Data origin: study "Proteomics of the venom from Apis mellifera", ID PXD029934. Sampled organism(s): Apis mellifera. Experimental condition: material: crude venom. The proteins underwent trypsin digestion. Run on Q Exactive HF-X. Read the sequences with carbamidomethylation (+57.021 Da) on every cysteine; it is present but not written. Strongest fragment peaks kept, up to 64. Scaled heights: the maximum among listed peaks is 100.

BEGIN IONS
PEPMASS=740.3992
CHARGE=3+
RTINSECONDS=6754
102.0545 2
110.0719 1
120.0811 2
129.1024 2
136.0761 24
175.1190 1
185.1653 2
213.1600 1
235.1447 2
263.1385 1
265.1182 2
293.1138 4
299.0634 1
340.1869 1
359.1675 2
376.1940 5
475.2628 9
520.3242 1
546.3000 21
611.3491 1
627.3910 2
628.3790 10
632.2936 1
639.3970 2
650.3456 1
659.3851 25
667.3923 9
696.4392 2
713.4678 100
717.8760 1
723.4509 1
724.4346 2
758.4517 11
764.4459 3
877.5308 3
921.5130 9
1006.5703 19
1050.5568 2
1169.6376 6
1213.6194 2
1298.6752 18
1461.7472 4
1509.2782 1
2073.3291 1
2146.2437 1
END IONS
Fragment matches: 175.1190 is y1 +R | 376.1940 is y3 +SN | 475.2628 is y4 +V | 546.3000 is y5 +A | 659.3851 is y6 +L | 758.4517 is y7 +V | 921.5130 is y8 +Y | 1050.5568 is y9 +E | 1213.6194 is y10 +Y | 520.3242 is b5 | 667.3923 is b6 +F | 764.4459 is b7 +P | 877.5308 is b8 +L | 1006.5703 is b9 +E | 1169.6376 is b10 +Y | 1298.6752 is b11 +E | 1461.7472 is b12 +Y | 359.1675 is y3-NH3 | 639.3970 is a6 | 185.1653 is internal LV-CO | 213.1600 is internal LV | 235.1447 is internal YV-CO | 263.1385 is internal YV | 265.1182 is internal EY-CO | 293.1138 is internal EY | 340.1869 is internal PLE | 632.2936 is internal PLEYE | 102.0545 is immonium E | 110.0719 is immonium H | 120.0811 is immonium F | 136.0761 is immonium Y
ID: ILVHGFPLEYEYVLAVSNR
Reliability: 99%
Calculated monoisotopic mass: 2218.1786 Da; Mass error: -1.3 ppm; Matched intensity: 61%; Bonds covered: 13 of 18; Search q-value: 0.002; Taxon: Apis mellifera; Stretches of unproven order: I1-G5, S17-N18